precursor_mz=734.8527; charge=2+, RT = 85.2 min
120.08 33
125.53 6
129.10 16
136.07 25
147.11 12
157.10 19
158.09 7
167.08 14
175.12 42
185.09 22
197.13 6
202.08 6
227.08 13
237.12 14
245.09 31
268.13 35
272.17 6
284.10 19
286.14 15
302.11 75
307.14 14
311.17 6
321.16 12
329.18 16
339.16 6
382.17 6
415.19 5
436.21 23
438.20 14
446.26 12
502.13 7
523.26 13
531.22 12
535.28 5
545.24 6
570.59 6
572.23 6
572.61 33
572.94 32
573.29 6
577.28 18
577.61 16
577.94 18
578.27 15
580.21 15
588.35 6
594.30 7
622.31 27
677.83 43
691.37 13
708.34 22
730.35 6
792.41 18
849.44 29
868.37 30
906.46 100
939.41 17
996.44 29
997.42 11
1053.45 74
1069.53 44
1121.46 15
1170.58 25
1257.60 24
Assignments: y1 (175.12); y4 (436.21); y5 (535.28); y6 (622.31); y8 (792.41); y9 (849.44); y10 (906.46); y11 (1069.53); y12 (1170.58); y13 (1257.60); y14++ (677.83); y1-NH3 (158.09); y12-NH3++ (577.28); b4-H2O (382.17); b5-H2O (545.24); internal-PST-H2O (268.13); internal-PST (286.14); Imm-Y (136.07)
Candidates, best first:
- [Carbamyl]-APSTYGGGLSVSSSR - 0.90
Elemental formula: C60H97N19O24 | Monoisotopic mass: 1467.6954 Da | Error: -3.1 ppm | Explained intensity: 39% | Bonds covered: 11 of 14 | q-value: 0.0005 | Source protein: Keratin, type I cytoskeletal 14 (KRT14, P02533) | Protein's organism: Homo sapiens | Observed mass: 1467.691 Da | Order taken from the database: G8-L9

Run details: The study's record names Mycobacterium tuberculosis and Homo sapiens. Proteomic survey of sputum and blood plasma from people with active tuberculosis, latent tuberculosis and healthy individuals, aiming to find biomarkers that distinguish infection outcomes. The sample: extract: FASP tryptic digest. The peptides come from proteins digested with trypsin. Acquired on Q Exactive with HCD.